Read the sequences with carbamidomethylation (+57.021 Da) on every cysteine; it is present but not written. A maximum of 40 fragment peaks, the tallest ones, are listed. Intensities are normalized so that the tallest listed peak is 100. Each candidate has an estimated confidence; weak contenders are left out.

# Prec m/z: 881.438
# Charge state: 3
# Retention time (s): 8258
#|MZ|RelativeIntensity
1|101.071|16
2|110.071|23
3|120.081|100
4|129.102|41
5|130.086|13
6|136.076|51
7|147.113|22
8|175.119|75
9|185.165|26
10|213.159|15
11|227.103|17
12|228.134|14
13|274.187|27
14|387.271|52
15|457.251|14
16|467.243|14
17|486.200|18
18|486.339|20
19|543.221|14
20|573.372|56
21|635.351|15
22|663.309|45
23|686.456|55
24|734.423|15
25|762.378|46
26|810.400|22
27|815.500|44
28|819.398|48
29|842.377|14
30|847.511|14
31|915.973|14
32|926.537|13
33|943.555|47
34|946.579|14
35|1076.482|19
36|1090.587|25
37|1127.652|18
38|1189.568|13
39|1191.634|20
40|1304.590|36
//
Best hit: VYREDVGPCLDFTM[Oxidation]QELSVLVR, probability 99%
Modified residues: oxidation on M14
Molecular formula: C115H184N30O37S2
Theoretical neutral mass: 2641.2880 Da
Intensity explained: 75%
Bond coverage: 16 of 21
From protein: Guanine nucleotide exchange factor for Rab-3A (RAB3IL1, Q8TBN0)
Residues: 247-268
Precursor neutral mass: 2641.292 Da
Residues the ladder does not order: V1-D5, P8-C9
Matched peaks:
m/z 175.119: y1
m/z 274.187: y2
m/z 387.271: y3
m/z 486.339: y4
m/z 573.372: y5
m/z 686.456: y6
m/z 815.500: y7
m/z 943.555: y8
m/z 1090.587: y9
m/z 1191.634: y10
m/z 663.309: b5
m/z 762.378: b6
m/z 819.398: b7
m/z 1076.482: b9
m/z 1189.568: b10
m/z 1304.590: b11
m/z 926.537: y8-NH3
m/z 185.165: internal VL-CO
m/z 213.159: internal VL
m/z 486.200: internal PCLD
m/z 101.071: imm Q
m/z 120.081: imm F
m/z 136.076: imm Y

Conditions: Organism(s): Homo sapiens. Sample details: strain: primary erythroid progenitor (CFU-E) cells; material: whole cell lysate; clinical group: healthy donor; treatment: unstimulated, growth factor deprived; method: label-free LC-MS/MS, Q Exactive. The digestion used trypsin. Which fragmentation method? HCD.